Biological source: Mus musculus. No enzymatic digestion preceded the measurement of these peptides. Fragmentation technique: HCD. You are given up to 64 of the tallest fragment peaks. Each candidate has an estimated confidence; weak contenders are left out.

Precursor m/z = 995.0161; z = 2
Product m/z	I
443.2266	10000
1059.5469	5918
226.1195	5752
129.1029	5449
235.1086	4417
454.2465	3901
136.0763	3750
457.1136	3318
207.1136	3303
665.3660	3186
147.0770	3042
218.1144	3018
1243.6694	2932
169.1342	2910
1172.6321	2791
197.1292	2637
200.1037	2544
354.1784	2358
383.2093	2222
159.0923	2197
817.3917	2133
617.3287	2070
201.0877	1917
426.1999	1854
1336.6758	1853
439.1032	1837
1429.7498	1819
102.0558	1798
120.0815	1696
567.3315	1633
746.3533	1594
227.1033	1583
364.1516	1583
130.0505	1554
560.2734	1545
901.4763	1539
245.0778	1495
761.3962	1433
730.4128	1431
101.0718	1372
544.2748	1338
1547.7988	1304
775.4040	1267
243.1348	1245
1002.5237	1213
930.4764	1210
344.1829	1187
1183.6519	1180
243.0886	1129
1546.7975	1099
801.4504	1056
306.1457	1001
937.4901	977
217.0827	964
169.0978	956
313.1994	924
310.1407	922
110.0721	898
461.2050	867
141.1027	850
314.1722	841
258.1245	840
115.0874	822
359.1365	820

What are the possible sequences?
AYEPVWAIGTGKTATPQQA (confidence 99%)

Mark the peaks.
y2 +QA	218.1144
y4 +PQ	443.2266
y5 +T	544.2748
y9	901.4763
y10 +T	1002.5237
y11 +G	1059.5469
y12 +I	1172.6321
y13 +A	1243.6694
y14 +W	1429.7498
b2 +AY	235.1086
b3 +E	364.1516
b4 +P	461.2050
b5 +V	560.2734
b6 +W	746.3533
b7 +A	817.3917
b8 +I	930.4764
b15	1546.7975
y2-H2O	200.1037
y2-NH3	201.0877
y4-NH3	426.1999
a2	207.1136
int PV-CO	169.1342
int PV	197.1292
int PQ	226.1195
int EP	227.1033
int WA	258.1245
int PQQ	354.1784
int PVW	383.2093
int PVWA	454.2465
int PVWAI	567.3315
imm. Q	101.0718
imm. E	102.0558
imm. Y	136.0763
imm. W	159.0923
b15 isotope	1547.7988

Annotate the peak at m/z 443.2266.
The ion y4 gives the peak at m/z 443.2266; it corresponds to the last 4 residues (PQQA), charge 1+.

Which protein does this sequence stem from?
Triosephosphate isomerase (Tpi1, P17751), residues 164 to 182.